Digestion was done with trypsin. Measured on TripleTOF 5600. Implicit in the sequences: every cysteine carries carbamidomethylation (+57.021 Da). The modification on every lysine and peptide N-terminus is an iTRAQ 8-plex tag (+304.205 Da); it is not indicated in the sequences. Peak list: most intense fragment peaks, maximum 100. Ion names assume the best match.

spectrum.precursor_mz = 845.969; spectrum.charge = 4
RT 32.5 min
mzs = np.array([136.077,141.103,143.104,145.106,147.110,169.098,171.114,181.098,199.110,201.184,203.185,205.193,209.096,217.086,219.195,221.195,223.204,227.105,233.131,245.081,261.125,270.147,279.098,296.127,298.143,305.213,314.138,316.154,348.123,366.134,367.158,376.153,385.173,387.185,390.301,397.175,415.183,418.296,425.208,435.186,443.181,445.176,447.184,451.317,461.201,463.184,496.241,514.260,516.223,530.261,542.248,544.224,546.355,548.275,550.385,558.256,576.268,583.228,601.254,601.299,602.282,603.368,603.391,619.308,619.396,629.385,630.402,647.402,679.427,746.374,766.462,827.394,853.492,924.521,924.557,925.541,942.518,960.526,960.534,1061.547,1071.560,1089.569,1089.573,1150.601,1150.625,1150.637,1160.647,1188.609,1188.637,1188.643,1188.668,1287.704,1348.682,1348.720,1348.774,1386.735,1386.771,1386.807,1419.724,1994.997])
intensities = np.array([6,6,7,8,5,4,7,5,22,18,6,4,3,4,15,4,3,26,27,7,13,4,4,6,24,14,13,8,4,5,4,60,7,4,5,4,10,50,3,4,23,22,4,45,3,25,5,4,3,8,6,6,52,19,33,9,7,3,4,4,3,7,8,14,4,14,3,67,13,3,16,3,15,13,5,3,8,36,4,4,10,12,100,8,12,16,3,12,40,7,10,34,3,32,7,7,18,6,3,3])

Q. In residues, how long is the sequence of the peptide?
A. Residue count: 26.

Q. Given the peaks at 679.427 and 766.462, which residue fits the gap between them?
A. The step is 87.035; serine (S) has residue mass 87.032 and matches it.

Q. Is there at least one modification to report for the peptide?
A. Negative.

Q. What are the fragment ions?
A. 451.317 (y1 +K) | 550.385 (y2 +V) | 679.427 (y3 +E) | 766.462 (y4 +S) | 853.492 (y5 +S) | 924.521 (y6 +A) | 1150.625 (y8 +PE) | 1348.720 (y10 +PT) | 1994.997 (y16) | 418.296 (b1 +I) | 546.355 (b2 +Q) | 647.402 (b3 +T) | 960.526 (b6 +PTD) | 1089.573 (b7 +E) | 1188.643 (b8 +V) | 1287.704 (b9 +V) | 1386.771 (b10 +V) | 629.385 (b3-18) | 942.518 (b6-18) | 1071.560 (b7-18) | 390.301 (a1) | 1160.647 (a8) | 141.103 (int AP-28) | 169.098 (int AP) | 279.098 (int YD) | 385.173 (int PEAS) | 387.185 (int DSLA) | 415.183 (int TPTD) | 463.184 (int PYDS) | 496.241 (int PTPEA) | 542.248 (int PTDEV) | 576.268 (int PYDSL) | 136.077 (imm. Y) | 305.213 (whole tag)

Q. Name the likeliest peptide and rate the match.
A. IQTPTDEVVVPYDSLAPTPEASSEVK (confidence 0.99)

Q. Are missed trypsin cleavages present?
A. No missed cleavages.

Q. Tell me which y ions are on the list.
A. y1, y2, y3, y4, y5, y6, y8, y10 and y16.

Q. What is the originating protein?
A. UTP--glucose-1-phosphate uridylyltransferase (Ahy_A03g011249, A0A445DQ58), residues 55 to 80 (not unique: other genes encoding it, 1).